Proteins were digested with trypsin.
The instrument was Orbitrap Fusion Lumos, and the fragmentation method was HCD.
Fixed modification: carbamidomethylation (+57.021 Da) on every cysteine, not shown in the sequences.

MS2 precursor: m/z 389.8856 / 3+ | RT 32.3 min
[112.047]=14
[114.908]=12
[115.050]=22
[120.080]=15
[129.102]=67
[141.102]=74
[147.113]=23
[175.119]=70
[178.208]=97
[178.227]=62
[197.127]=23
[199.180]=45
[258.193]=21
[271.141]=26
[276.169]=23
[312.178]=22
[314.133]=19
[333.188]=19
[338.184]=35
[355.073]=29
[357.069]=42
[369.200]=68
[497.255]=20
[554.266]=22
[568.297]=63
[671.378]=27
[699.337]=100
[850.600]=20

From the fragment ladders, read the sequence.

The precursor sits at m/z 389.8856 with charge 3+, so the neutral mass is 1166.635 Da.

With water plus a proton (19.018) as the starting point, the y ladder from the C-terminus reads:
y1 175.119: +156.101 = R
y2 312.178: +137.059 = H
y3 369.200: +57.022 = G
y4 497.255: +128.055 = Q
y5 568.297: +71.042 = A
y6 699.337: +131.040 = M
What remains between the final y ion and the whole peptide (MH+)? 468.31 = a gap of unknown composition

Result: [468.31]MAQGHR, incomplete where a mass is shown.

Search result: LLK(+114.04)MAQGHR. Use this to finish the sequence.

The gap of 468.31 is LLK(+114.04), calculated 468.306.
Its calculated mass is 1166.634 Da, and the precursor gives 1166.635.

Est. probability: 99%
Fragment assignments: 175.119: y1+ | 199.180: a2+ | 312.178: y2+ | 369.200: y3+ | 497.255: y4+ | 568.297: y5+ | 671.378: b5+ | 699.337: y6+